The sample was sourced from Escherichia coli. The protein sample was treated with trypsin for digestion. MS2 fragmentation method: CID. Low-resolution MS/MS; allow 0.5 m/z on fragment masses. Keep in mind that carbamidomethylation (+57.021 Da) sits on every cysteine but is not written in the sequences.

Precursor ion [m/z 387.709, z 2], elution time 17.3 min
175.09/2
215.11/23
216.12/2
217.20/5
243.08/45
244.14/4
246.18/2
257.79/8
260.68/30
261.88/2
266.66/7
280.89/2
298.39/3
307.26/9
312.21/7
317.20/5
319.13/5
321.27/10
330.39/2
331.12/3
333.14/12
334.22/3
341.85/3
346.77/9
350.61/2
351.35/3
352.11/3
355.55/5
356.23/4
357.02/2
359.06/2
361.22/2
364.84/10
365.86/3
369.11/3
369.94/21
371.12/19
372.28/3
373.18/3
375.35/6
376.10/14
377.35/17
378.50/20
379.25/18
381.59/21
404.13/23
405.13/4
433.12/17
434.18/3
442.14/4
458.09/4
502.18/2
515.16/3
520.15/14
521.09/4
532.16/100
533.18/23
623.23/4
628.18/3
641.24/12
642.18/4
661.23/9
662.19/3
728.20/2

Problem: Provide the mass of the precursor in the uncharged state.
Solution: From (m/z − 1.00728) × 2 we get 773.403 Da.

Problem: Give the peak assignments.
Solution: y1 +R 175.09; y2 +A 246.18; y3 +S 333.14; y4 +A 404.13; y5 +Q 532.16; y6 +E 661.23; b2 +IE 243.08; b3 +Q 371.12; b4 +A 442.14; y5-NH3 515.16; a2 215.11; p-H2O^2 378.50; b3+i 372.28; y4+i 405.13; y5+i 533.18; y6+i 662.19

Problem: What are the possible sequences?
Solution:
1. IEQASAR (high)

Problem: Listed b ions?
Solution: b2, b3 and b4.